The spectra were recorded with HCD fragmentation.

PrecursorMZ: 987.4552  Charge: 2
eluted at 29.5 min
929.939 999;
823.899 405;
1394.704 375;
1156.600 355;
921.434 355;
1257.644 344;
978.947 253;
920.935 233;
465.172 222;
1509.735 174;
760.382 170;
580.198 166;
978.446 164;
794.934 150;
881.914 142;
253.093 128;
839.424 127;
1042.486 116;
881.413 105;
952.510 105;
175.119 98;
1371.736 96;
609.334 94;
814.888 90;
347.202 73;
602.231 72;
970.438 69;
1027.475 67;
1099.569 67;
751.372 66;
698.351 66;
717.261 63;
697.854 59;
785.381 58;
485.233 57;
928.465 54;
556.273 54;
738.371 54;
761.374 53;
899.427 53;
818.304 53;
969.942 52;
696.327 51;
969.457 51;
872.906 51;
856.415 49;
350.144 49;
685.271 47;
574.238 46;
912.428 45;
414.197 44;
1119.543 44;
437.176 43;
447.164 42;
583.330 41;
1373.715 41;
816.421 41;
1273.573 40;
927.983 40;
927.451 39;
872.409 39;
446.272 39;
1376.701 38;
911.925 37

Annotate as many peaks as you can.
y1 = 175.119, y3 = 347.202, y4 = 446.272, y5 = 609.334, y6 = 738.371, y7 = 839.424, y8 = 952.510, y9 = 1099.569, y10 = 1156.600, y11 = 1257.644, y12 = 1394.704, y12^2+ = 697.854, y13 = 1509.735, y14^2+ = 823.899, y15^2+ = 881.413, y16^2+ = 929.939, b4 = 465.172, b5 = 580.198, b6 = 717.261, b7 = 818.304, y12-H2O = 1376.701, y14-H2O^2+ = 814.888, y15-H2O^2+ = 872.409, y15-NH3^2+ = 872.906, y16-H2O^2+ = 920.935, y16-NH3^2+ = 921.434, b4-H2O = 447.164, a4 = 437.176, precursor-H2O^2+ = 978.446, precursor-NH3^2+ = 978.947, int DH = 253.093, int PDH = 350.144, int PDHDH = 602.231, y12^2+ isotope = 698.351, y15^2+ isotope = 881.914

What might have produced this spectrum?
  DPDHDHTGFLTEYVATR [firm, 99%]

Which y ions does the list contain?
y1, y3, y4, y5, y6, y7, y8, y9, y10, y11, y12, y13, y14, y15 and y16.

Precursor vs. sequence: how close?
Theoretical m/z = 987.4530, thus error = +2.2 ppm.

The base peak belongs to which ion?
m/z: 929.939 | Ion: y16^2+ | Description: the last 16 residues (PDHDHTGFLTEYVATR), charge 2+

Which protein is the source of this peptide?
Mitogen-activated protein kinase 1 (MAPK1, P28482), residues 175 to 191.